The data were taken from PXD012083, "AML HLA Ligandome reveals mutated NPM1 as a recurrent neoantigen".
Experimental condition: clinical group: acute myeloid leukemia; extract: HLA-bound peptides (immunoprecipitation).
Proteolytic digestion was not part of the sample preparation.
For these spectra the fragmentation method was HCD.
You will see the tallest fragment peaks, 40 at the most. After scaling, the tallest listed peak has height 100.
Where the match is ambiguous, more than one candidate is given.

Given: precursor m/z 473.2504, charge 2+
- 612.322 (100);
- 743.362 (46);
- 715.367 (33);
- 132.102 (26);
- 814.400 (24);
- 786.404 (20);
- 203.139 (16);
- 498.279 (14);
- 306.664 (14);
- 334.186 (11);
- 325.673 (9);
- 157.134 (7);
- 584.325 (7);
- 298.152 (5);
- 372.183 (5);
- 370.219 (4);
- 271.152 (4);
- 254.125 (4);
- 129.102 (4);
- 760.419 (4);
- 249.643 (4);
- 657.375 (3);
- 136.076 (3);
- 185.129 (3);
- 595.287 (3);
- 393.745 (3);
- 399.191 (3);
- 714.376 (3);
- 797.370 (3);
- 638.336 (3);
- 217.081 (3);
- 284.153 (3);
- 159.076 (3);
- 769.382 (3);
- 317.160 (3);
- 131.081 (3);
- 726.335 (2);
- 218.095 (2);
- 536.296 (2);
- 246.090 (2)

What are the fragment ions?
y1 +L 132.10
y2 +A 203.14
b2 +NR 271.15
b3 +V 370.22
b4 +Q 498.28
b4 2+ 249.64
b5 +N 612.32
b5 2+ 306.66
b6 +M 743.36
b6 2+ 372.18
b7 +A 814.40
y2-H2O 185.13
b2-NH3 254.13
b5-NH3 2+ 298.15
b6-NH3 726.34
b7-NH3 797.37
b7-NH3 2+ 399.19
a5 584.33
a6 715.37
a7 786.40
int NM-CO 218.10
int NM 246.09

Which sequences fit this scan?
{"NRVQNMAL": 0.99}

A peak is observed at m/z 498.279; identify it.
The m/z 498.279 peak is b4, meaning the first 4 residues (NRVQ), charge 1+.

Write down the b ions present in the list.
b2, b3, b4, b5, b6 and b7.

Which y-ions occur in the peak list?
y1 and y2.